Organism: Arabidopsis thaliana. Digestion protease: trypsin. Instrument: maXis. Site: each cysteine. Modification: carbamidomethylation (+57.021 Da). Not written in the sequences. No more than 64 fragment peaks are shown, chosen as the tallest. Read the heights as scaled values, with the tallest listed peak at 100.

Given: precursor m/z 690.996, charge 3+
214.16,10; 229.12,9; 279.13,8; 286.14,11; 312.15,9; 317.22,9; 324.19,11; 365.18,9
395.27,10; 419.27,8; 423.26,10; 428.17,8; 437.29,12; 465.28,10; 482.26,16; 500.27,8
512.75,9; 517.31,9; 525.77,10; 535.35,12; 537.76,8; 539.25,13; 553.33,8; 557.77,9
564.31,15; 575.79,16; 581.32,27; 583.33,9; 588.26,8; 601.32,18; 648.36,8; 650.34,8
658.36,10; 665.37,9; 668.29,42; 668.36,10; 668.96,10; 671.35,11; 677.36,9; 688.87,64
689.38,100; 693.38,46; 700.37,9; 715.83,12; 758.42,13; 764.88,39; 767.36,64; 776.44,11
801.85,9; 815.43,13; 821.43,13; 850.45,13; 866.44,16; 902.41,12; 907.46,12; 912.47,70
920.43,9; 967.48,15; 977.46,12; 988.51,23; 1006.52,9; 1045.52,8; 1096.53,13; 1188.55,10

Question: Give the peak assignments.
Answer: b3 at 286.14, int(DPV) at 312.15, y3 at 365.18, b5 at 482.26, y5 at 539.25, a6 at 553.33, b6 at 581.32, b7-18 at 650.34, y6 at 668.29, b7 at 668.36, y7 at 767.36, b8 at 815.43, y8 at 866.44, y9 at 967.48, y18-18^2 at 977.46, y10 at 1096.53

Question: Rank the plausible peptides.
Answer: VADPVVSFCETVVESSSMK (near certain)

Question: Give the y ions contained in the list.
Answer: y3, y5, y6, y7, y8, y9 and y10.

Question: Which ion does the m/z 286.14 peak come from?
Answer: The ion at m/z 286.14 is b3, corresponding to the first 3 residues (VAD), charge 1+.

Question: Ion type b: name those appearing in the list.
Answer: b3, b5, b6, b7 and b8.

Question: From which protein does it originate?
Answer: 110 kDa U5 small nuclear ribonucleoprotein component CLO (CLO, Q9LNC5), residues 669 to 687 (not unique: other genes encoding it, 8).